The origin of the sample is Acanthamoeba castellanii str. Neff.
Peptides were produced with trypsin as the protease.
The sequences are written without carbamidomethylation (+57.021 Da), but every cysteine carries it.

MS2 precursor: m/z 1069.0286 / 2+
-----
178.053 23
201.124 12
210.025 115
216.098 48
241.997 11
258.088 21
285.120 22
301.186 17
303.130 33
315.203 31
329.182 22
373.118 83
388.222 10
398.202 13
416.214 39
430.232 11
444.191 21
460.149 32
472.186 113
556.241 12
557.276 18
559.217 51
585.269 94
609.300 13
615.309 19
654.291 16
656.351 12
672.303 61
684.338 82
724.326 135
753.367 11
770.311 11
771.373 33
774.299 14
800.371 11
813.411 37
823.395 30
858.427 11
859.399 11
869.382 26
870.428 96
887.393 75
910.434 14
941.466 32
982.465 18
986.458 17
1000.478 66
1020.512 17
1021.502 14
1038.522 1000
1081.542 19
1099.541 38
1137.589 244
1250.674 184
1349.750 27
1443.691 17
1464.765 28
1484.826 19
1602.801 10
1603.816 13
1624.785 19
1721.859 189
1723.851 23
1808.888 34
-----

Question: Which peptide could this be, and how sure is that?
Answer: SGAISPCDVIVPAGPTGQDPAK (99%)

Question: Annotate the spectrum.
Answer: 1038.522 y(11) | 1137.589 y(12) | 1721.859 y(17) | 1250.674 y(13) | 472.186 int(PCDV) | 870.428 y(9) | 585.269 int(PCDVI) | 373.118 int(PCD) | 684.338 int(PCDVIV) | 887.393 b(9) | 1000.478 b(10) | 216.098 b(3) | 416.214 b(5) | 1099.541 b(11) | 813.411 y(8) | 1808.888 y(18) | 460.149 int(SPCD) | 941.466 y(10) | 315.203 y(3) | 1464.765 y(15) | 1349.750 y(14) | 869.382 b(9)-H2O | 329.182 b(4) | 258.088 int(PC) | 1081.542 b(11)-H2O | 1624.785 y(16) | 615.309 y(6) | 982.465 b(10)-H2O | 301.186 a(4) | 1020.512 y(11)-H2O | 1021.502 y(11)-NH3 | 398.202 b(5)-H2O | 201.124 y(2)-NH3 | 770.311 b(8)-H2O | 859.399 a(9) | 430.232 y(4) | 388.222 a(5)